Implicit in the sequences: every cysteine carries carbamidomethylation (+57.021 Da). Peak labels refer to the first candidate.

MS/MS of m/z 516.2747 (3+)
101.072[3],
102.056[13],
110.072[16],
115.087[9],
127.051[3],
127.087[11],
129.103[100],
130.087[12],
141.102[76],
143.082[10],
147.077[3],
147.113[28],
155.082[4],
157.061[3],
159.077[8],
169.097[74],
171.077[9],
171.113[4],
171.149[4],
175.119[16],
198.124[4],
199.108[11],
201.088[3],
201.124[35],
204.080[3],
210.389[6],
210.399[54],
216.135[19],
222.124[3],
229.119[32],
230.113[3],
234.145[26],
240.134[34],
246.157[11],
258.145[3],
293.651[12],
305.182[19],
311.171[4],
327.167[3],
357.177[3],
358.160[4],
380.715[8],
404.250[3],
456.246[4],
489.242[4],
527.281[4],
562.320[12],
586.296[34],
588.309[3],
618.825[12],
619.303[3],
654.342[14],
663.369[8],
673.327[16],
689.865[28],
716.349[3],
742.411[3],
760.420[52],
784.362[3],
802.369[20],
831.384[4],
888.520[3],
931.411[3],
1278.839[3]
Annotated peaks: internal AA-CO (115.087) | y1-H2O (129.103) | y1-NH3 (130.087) | a2 (141.102) | internal AA (143.082) | y1 (147.113) | internal AS (159.077) | b2 (169.097) | internal AV (171.113) | internal PT (199.108) | y2-H2O (216.135) | b3-H2O (222.124) | internal AAS (230.113) | y2 (234.145) | b3 (240.134) | internal SAV (258.145) | y3 (305.182) | b4 (311.171) | internal PAAS (327.167) | internal PTSA (357.177) | y8^2 (380.715) | y4 (404.250) | internal PTSAV (456.246) | internal PTSAVA (527.281) | y6 (562.320) | y13^2 (618.825) | y14^2 (654.342) | y7 (663.369) | y15^2 (689.865) | y8-H2O (742.411) | y8 (760.420) | y9 (888.520)
Putative IDs:
  APAASSSSKPTSAVASK (firm)
Elemental formula: C64H111N19O25
Theoretical neutral mass: 1545.7999 Da
Error: +1.6 ppm
Matched intensity: 63%
Cleavages seen: 11 of 16
Precursor neutral mass: 1545.802 Da

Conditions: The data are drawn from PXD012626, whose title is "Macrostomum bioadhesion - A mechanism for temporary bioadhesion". Sample species: Macrostomum lignano. Conditions of this sample: strain: DV1; material: tail tissue; extract: deglycosylated. The enzyme used for digestion was trypsin. The peptide ions were fragmented by HCD; the mass spectrometer was Q Exactive.